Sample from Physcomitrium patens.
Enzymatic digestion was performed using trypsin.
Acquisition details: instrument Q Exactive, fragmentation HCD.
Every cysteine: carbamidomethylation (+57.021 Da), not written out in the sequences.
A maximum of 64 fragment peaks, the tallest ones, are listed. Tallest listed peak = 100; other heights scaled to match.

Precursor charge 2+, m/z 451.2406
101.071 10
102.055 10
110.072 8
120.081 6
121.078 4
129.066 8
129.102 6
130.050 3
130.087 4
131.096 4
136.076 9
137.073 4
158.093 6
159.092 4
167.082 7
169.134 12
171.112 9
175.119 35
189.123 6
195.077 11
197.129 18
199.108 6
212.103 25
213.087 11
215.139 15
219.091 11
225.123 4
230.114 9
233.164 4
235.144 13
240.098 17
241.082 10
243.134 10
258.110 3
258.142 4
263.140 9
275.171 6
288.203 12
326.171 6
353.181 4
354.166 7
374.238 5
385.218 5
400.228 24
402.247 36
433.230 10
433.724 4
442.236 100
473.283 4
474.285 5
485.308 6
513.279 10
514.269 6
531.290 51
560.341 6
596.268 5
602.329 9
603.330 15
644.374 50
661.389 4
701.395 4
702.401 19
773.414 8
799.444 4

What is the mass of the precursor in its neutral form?
Neutral mass = 2 × (m/z − 1.00728) = 900.467 Da.

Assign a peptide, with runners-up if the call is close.
QELENLR
ID confidence: confident, 99%

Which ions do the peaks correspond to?
175.119 [y1]; 288.203 [y2]; 402.247 [y3]; 531.290 [y4]; 644.374 [y5]; 773.414 [y6]; 258.110 [b2]; 158.093 [y1-NH3]; 385.218 [y3-NH3]; 513.279 [y4-H2O]; 240.098 [b2-H2O]; 241.082 [b2-NH3]; 353.181 [b3-H2O]; 354.166 [b3-NH3]; 596.268 [b5-H2O]; 101.071 [a1]; 230.114 [a2]; 442.236 [parent-H2O(2+)]; 215.139 [internal EL-CO]; 225.123 [internal EL-H2O]; 243.134 [internal EL]; 102.055 [E immonium]

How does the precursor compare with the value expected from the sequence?
+0.2 ppm, based on a calculated m/z of 451.2405.

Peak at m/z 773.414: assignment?
For m/z 773.414, the assignment is y6: the last 6 residues (ELENLR), charge 1+.